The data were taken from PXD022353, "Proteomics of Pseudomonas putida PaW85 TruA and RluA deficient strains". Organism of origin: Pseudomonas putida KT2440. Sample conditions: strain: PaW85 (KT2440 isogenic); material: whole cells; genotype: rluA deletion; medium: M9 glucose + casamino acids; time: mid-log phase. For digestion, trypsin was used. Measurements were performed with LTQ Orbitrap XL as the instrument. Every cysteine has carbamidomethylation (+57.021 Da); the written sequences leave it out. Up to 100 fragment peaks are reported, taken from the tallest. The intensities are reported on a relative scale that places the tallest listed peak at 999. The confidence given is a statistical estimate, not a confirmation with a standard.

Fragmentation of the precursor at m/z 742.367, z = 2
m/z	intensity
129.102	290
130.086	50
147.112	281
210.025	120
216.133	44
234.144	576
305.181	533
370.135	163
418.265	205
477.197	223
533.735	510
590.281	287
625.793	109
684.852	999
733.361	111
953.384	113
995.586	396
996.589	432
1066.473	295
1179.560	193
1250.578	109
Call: DHGDRDAWILASK
Match confidence: 0.98
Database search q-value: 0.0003
Protein match: Protein tas (tas, Q88N98)
Residues: 75-87
Measured neutral mass: 1482.719 Da
Residues the ladder does not order: H2-W8
Annotation: y1-H2O 129.102 | y1-NH3 130.086 | y1 147.112 | y2-H2O 216.133 | y2 234.144 | y3 305.181 | y4 418.265 | b8++ 477.197 | b9++ 533.735 | b10++ 590.281 | b11++ 625.793 | y12++ 684.852 | p-H2O++ 733.361 | b8 953.384 | b9 1066.473 | b10 1179.560 | b11 1250.578